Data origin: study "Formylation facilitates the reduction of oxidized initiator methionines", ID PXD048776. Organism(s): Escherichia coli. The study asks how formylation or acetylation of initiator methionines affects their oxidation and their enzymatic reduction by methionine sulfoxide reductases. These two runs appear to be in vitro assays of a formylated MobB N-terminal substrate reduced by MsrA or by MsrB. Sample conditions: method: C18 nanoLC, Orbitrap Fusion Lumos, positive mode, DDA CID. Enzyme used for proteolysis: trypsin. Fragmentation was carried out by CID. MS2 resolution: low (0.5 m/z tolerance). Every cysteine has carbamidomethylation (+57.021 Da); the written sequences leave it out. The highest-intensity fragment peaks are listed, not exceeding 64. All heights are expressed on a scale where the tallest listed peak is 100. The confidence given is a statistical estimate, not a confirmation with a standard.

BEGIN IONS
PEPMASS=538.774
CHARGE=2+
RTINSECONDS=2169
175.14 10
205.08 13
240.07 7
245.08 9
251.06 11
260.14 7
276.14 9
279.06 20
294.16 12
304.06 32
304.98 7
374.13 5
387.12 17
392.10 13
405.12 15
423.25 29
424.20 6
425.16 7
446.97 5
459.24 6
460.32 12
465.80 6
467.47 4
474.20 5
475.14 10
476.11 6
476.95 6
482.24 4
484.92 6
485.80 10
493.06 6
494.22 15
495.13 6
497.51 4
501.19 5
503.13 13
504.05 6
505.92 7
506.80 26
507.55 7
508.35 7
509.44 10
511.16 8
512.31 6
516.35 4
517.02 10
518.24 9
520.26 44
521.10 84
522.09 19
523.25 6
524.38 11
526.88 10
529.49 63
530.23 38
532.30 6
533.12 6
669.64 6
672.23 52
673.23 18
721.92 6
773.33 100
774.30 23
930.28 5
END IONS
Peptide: M(+15.99)GVTPSEALR
Estimated probability: 0.90
Chemical formula: C44H77N13O16S | Explained intensity: 37% | Organism: Escherichia coli
Marked peaks:
* 175.14 = y1
* 205.08 = b2
* 276.14 = a3
* 304.06 = b3
* 387.12 = b4-H2O
* 405.12 = b4
* 474.20 = a5
* 529.49 = precursor-H2O²⁺
* 672.23 = y6
* 673.23 = y6 M+1
* 773.33 = y7
* 774.30 = y7 M+1